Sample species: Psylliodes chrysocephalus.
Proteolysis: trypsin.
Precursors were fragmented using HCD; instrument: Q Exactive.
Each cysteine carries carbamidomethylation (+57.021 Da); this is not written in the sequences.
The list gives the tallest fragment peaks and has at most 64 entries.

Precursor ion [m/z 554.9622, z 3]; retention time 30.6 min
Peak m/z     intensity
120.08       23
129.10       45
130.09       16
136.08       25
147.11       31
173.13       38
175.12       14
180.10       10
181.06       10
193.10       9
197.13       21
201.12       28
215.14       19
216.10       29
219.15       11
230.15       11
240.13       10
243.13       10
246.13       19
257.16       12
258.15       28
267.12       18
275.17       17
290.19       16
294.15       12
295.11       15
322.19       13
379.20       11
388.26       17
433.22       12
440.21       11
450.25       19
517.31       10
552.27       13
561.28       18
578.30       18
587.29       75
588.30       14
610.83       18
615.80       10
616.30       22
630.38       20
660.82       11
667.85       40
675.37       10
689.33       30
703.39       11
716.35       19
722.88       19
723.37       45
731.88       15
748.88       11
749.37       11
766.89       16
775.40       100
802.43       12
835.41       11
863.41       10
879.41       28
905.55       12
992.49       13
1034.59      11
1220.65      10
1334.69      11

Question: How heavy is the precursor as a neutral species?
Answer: Subtract 1.00728 from the m/z and multiply the result by 3: 1661.865 Da.

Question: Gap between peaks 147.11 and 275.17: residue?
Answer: The separation is 128.06, consistent with glutamine (Q) at residue mass 128.06.

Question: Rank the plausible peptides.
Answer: ISQNGEEFKLEIQK
Confidence: 99%
Alternatives: none found

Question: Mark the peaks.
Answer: immonium F at 120.08; y1-H2O at 129.10; y1-NH3 at 130.09; y1 at 147.11; a2 at 173.13; b2 at 201.12; internal-LE-CO at 215.14; internal-SQ at 216.10; internal-LE at 243.13; y2-H2O at 257.16; y2-NH3 at 258.15; y2 at 275.17; y3 at 388.26; y4 at 517.31; y10^2+ at 610.83; y5 at 630.38; y11^2+ at 667.85; y12-H2O^2+ at 722.88; y12-NH3^2+ at 723.37; y12^2+ at 731.88; y13-NH3^2+ at 766.89; y13^2+ at 775.40; y7 at 905.55; y8 at 1034.59; y10 at 1220.65; y11 at 1334.69

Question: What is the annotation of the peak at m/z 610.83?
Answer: At m/z 610.83: y10^2+, corresponding to the last 10 residues (GEEFKLEIQK), charge 2+.

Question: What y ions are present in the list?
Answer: y1, y2, y3, y4, y5, y7, y8, y10, y11, y12 and y13.

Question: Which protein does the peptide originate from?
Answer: Obscurin (PSYICH_LOCUS8494, A0A9P0GFX6), residues 2085 to 2098.

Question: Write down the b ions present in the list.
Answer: b2.